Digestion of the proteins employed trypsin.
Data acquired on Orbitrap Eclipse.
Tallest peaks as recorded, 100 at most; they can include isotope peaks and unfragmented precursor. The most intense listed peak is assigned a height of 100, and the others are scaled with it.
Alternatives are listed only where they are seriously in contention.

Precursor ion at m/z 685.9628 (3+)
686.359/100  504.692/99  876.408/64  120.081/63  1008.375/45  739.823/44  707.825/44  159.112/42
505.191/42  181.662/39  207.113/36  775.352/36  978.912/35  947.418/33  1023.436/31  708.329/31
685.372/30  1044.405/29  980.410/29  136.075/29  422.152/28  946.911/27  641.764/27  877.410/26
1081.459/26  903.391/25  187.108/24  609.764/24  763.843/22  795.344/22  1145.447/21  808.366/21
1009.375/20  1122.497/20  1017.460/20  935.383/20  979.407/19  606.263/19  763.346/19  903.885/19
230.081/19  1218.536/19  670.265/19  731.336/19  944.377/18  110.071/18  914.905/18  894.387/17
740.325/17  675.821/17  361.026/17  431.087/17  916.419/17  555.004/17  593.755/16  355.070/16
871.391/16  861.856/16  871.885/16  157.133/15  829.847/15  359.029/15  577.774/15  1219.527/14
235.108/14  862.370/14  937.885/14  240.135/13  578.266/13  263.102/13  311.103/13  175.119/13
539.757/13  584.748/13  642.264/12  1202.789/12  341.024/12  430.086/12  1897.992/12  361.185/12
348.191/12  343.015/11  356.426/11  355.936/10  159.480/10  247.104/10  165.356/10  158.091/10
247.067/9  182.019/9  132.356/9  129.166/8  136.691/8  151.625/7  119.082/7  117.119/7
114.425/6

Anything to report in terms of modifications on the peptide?
Yep: oxidation on M15 and oxidation on M18.

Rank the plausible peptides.
1. VSFDEPVHTGDTTGM[Oxidation]GSM[Oxidation]R (prob. 0.99)

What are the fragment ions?
Imm-H = 110.07; Imm-F = 120.08; y1-17 = 158.09; a2 = 159.11; y1 = 175.12; b2 = 187.11; y6-64 = 606.26; y12-64^2+ = 609.76; y12^2+ = 641.76; y12^2+ M+1 = 642.26; y6 = 670.27; y14-64^2+ = 707.83; y14-64^2+ M+1 = 708.33; y14^2+ = 739.82; y14^2+ M+1 = 740.33; y15-18^2+ = 795.34; y8-64 = 808.37; y16^2+ = 861.86; y17-64^2+ = 903.39; y17-64^2+ M+1 = 903.89; y17^2+ = 935.38; y18-64^2+ = 946.91; y18-64^2+ M+1 = 947.42; y18^2+ = 978.91; y18^2+ M+1 = 979.41; y10-64 = 980.41; y10 = 1044.41; y11-64 = 1081.46; y11 = 1145.45
Likely interfering peptide: LAYM[Oxidation]TDEAVEGR (2+, m/z 685.82): b3 = 348.19; y3 = 361.19; y7 = 775.35; y8 = 876.41; y9 = 1023.44